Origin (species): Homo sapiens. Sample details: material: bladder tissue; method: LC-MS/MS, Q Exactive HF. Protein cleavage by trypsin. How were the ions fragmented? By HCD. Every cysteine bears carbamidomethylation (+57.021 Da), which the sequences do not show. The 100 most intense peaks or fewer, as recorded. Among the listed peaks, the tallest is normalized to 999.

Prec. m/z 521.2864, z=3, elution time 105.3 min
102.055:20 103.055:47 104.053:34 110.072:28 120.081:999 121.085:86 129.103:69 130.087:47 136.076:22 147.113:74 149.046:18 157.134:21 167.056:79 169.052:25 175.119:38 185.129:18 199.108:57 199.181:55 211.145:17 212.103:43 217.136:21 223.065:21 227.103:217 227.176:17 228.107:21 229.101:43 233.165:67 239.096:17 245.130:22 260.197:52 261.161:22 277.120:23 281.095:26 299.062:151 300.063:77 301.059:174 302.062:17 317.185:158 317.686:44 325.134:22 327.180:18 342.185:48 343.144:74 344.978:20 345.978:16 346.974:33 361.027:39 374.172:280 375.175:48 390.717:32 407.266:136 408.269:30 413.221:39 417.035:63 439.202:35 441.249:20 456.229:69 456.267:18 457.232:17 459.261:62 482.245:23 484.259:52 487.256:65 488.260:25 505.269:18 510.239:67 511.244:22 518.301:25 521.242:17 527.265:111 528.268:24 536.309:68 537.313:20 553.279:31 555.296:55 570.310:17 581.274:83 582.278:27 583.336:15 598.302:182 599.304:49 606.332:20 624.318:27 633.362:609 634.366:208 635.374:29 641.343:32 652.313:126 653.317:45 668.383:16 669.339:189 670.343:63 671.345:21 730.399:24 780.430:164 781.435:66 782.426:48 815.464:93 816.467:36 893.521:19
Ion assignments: 102.055 Imm-E, 104.053 Imm-M, 120.081 Imm-F, 121.085 Imm-F 13C, 129.103 y1-H2O, 130.087 y1-NH3, 147.113 y1, 157.134 internal-LA-CO, 185.129 internal-LA, 199.108 internal-PE-CO, 212.103 b2, 217.136 internal-FP-CO, 227.103 internal-PE, 228.107 internal-PE 13C, 229.101 internal-PM, 233.165 internal-LF-CO, 245.130 internal-FP, 260.197 y2, 261.161 internal-LF, 277.120 internal-EF, 317.185 y5(2+), 317.686 y5(2+) 13C, 325.134 b3-H2O, 342.185 internal-PML, 343.144 b3, 374.172 internal-FPE, 375.175 internal-FPE 13C, 390.717 y6(2+), 407.266 y3, 408.269 y3 13C, 413.221 internal-PMLA, 439.202 b4-NH3, 456.229 b4, 457.232 b4 13C, 484.259 internal-PMLAA, 487.256 internal-LFPE, 488.260 internal-LFPE 13C, 510.239 b5-NH3, 511.244 b5-NH3 13C, 518.301 y9(2+), 521.242 internal-FPEF, 527.265 b5, 528.268 b5 13C, 536.309 y4, 537.313 y4 13C, 555.296 internal-PMLAAA, 570.310 a6, 581.274 b6-NH3, 582.278 b6-NH3 13C, 598.302 b6, 599.304 b6 13C, 633.362 y5, 634.366 y5 13C, 635.374 y5 13C2, 641.343 a7, 652.313 b7-NH3, 653.317 b7-NH3 13C, 669.339 b7, 670.343 b7 13C, 671.345 b7 13C2, 780.430 y6, 781.435 y6 13C, 782.426 b8, 893.521 y7
Putative peptide: NPMLAAALFPEFLK - 99%
Elemental formula: C75H116N16O18S
Monoisotopic mass: 1560.8374 Da
Intensity explained: 80%
Precursor neutral mass: 1560.837 Da
Order not shown by the fragments: N1-P2